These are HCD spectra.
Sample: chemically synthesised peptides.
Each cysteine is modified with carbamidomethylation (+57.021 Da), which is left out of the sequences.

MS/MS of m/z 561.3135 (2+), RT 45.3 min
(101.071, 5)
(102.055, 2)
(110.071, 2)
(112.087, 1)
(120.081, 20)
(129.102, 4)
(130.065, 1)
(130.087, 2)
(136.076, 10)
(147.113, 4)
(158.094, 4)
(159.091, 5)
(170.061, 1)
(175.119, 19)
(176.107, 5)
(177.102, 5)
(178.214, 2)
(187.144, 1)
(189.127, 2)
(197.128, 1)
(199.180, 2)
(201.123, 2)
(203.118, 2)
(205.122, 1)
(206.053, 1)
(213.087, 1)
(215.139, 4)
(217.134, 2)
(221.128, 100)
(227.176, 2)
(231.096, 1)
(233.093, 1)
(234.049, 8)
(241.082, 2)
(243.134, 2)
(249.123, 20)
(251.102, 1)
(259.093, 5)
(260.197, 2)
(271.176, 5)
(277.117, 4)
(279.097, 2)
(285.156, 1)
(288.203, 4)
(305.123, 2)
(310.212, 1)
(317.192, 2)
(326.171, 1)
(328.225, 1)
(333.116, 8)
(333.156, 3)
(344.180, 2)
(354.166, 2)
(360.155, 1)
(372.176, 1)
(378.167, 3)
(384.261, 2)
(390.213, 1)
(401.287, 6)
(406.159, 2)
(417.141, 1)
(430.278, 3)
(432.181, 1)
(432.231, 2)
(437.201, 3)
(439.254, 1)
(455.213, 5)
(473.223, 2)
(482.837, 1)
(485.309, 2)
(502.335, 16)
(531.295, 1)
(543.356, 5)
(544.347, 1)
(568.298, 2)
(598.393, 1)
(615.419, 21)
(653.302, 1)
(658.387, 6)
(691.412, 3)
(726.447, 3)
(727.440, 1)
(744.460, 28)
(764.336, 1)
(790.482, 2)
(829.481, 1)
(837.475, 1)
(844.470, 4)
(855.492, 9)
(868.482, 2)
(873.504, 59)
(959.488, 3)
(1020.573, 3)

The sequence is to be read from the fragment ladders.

The precursor has m/z 561.3135 and charge 2+, which gives a neutral mass of 1120.612 Da.

y series, read from the C-terminus, starting from water plus a proton (19.018):
y1 175.119: +156.101 = R
y2 288.203: +113.084 = L/I
y3 401.287: +113.084 = L/I
y4 502.335: +101.048 = T
y5 615.419: +113.084 = L/I
y6 744.460: +129.041 = E
y7 873.504: +129.044 = E
y8 1020.573: +147.069 = F
Last y ion to MH+: 101.05 = T

Start at 1.007 (a proton) and follow the b series from the N-terminus:
b2 249.123: +248.116 = a gap that may be F + T (this step gives no order)
b3 378.167: +129.044 = E

So the match is TFEELTLLR, and its mass works out to 1120.613 Da. These steps cannot tell L from I.

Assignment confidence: almost certain, 99%
Labelled peaks: E immonium 102.055, R-NH3 immonium 112.087, F immonium 120.081, y1-NH3 158.094, y1 175.119, internal LT-CO 187.144, internal LT-H2O 197.128, internal LL-CO 199.180, internal LT 215.139, a2 221.128, internal LL 227.176, internal EE-CO 231.096, internal EE-H2O 241.082, internal EL 243.134, b2 249.123, internal EE 259.093, y2-NH3 271.176, internal FE 277.117, y2 288.203, internal LTL-H2O 310.212, internal ELT-H2O 326.171, internal LTL 328.225, internal ELT 344.180, internal EEL-H2O 354.166, b3-H2O 360.155, internal EEL 372.176, b3 378.167, y3-NH3 384.261, y3 401.287, internal FEE 406.159, internal EELT 473.223, y4-NH3 485.309, y4 502.335, y5-NH3 598.393, y5 615.419, y6-H2O 726.447, y6-NH3 727.440, y6 744.460, y7-H2O 855.492, y7 873.504, y8 1020.573
Likely co-fragmented peptide: YDWDLLAAR, charge 2, m/z 561.78; its peaks: b2 279.097, y3 317.192, y4 430.278, y6 658.387, y7 844.470, y8 959.488